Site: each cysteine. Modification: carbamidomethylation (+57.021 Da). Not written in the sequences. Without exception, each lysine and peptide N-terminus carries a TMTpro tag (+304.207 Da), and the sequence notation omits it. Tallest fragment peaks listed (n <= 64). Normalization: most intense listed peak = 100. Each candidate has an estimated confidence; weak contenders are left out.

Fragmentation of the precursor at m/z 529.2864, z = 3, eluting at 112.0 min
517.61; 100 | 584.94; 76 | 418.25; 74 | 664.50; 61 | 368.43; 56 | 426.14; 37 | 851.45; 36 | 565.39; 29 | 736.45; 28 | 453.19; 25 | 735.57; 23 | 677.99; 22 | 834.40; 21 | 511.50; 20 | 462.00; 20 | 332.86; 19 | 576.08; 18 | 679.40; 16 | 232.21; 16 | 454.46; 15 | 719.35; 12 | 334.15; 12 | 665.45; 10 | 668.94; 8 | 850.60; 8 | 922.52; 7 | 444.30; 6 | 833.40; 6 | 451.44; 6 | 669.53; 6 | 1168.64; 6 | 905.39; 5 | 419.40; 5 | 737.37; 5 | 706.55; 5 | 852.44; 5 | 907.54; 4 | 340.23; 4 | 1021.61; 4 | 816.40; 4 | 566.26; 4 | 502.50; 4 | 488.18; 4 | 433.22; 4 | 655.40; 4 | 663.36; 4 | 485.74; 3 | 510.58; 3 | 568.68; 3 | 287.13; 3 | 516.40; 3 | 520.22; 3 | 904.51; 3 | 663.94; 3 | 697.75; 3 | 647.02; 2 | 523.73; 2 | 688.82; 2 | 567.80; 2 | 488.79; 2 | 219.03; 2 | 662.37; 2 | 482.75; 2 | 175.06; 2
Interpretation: IVFADGNFWGR [confident]
Calculated mass: 1584.8374 Da | Intensity explained: 86% | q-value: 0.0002 | Source protein: Ornithine aminotransferase, mitochondrial (Oat, P29758) | Species: Mus musculus | Precursor neutral mass: 1584.837 Da | Order not fixed by the main ion series: I1-V2
Ions assigned: 175.06: y1 | 232.21: y2 | 418.25: y3 | 565.39: y4 | 679.40: y5 | 340.23: y5^2+ | 736.45: y6 | 851.45: y7 | 922.52: y8 | 462.00: y8^2+ | 517.61: b2 | 664.50: b3 | 332.86: b3^2+ | 735.57: b4 | 850.60: b5 | 907.54: b6 | 454.46: b6^2+ | 1021.61: b7 | 511.50: b7^2+ | 677.99: b9^2+ | 706.55: b10^2+ | 662.37: y5-17 | 719.35: y6-17 | 833.40: y7-18 | 834.40: y7-17 | 904.51: y8-18 | 668.94: b9-18^2+ | 368.43: b4^2+ or y6^2+ | 426.14: b5^2+ or y7^2+ | 576.08: b8-18^2+ or y10-18^2+ | 584.94: y10^2+ or b8^2+ | 419.40: y3 M+1 | 566.26: y4 M+1 | 665.45: b3 M+1 | 737.37: y6 M+1 | 852.44: y7 M+1

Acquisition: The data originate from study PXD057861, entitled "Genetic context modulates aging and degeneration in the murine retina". Sample origin: Mus musculus. The sample: material: retina; mixed conditions: nine mouse strains at 4, 12 and 18 months, both sexes, plus pooled carrier channel. Digestion: trypsin. Instrument used: Orbitrap Eclipse. Fragmentation used: CID. Expect fragment mass errors of up to 0.5 m/z.